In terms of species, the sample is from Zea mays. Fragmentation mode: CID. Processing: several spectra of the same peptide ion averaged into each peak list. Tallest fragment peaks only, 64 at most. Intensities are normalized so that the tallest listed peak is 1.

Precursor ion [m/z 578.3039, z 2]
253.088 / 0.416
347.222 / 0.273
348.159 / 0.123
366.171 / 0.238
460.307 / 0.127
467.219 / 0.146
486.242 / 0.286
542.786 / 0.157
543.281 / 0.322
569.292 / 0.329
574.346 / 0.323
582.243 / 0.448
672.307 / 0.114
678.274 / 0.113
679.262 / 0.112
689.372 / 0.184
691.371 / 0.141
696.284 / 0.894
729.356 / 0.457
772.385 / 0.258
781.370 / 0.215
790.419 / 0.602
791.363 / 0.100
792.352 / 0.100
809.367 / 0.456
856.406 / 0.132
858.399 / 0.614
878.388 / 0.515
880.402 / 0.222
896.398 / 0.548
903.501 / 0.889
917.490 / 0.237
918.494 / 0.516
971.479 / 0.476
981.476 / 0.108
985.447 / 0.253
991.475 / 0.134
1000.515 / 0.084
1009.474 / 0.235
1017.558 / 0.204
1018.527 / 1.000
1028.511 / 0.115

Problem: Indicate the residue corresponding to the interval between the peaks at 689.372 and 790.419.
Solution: Gap 101.047: threonine (T), residue mass 101.048.

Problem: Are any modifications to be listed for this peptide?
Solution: No reportable modification.

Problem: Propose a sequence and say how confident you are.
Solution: HDITDNLSLK
Posterior probability: 0.99

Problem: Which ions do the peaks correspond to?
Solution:
- 347.22: y3
- 460.31: y4
- 574.35: y5
- 689.37: y6
- 790.42: y7
- 903.50: y8
- 1018.53: y9
- 253.09: b2
- 366.17: b3
- 467.22: b4
- 582.24: b5
- 696.28: b6
- 809.37: b7
- 896.40: b8
- 1009.47: b9
- 1000.52: y9-H2O
- 348.16: b3-H2O
- 678.27: b6-H2O
- 679.26: b6-NH3
- 791.36: b7-H2O
- 878.39: b8-H2O
- 991.48: b9-H2O
- 781.37: a7
- 981.48: a9
- 569.29: precursor-H2O++

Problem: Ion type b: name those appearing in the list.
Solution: b2, b3, b4, b5, b6, b7, b8 and b9.

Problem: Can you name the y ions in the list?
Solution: y3, y4, y5, y6, y7, y8 and y9.

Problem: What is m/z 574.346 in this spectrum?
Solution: Assignment for m/z 574.346: y5, i.e. the last 5 residues (NLSLK), charge 1+.